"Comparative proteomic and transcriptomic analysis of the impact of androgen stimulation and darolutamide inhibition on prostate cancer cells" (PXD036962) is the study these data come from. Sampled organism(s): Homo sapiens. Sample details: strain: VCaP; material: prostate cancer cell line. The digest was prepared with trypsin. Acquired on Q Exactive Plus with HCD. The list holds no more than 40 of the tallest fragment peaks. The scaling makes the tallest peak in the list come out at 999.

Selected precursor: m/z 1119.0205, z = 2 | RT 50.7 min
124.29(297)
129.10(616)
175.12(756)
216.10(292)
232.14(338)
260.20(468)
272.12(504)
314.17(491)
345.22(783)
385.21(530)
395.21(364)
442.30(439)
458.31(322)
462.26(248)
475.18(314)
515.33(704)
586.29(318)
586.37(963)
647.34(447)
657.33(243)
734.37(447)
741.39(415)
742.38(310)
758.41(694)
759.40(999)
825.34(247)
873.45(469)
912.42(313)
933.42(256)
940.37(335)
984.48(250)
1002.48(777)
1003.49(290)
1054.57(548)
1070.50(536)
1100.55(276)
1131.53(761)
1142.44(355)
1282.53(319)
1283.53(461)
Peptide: KGVSQTGTPVC(triox)EEDGDAGLGIR
Probability: 0.90
Monoisotopic mass: 2236.0278 Da | Mass error: -0.6 ppm | Matched intensity: 52% | Protein match: TP53-binding protein 1 (TP53BP1, Q12888) | Location: 1365-1386 | Organism: Homo sapiens | Order taken from the database: K1-S4, Q5-T8, P9-V10, G15-D16, G20-I21
Peak labels:
- b8, 759.40
- y6, 586.37
- y3, 345.22
- y10, 1002.48
- y11, 1131.53
- y1, 175.12
- y5, 515.33
- y8, 758.41
- y9, 873.45
- y12 M+1, 1283.53
- b8-H2O, 741.39
- y4, 458.31
- y12, 1282.53
- b8-NH3, 742.38
- int(SQ), 216.10
- y18++, 933.42
- y10-H2O, 984.48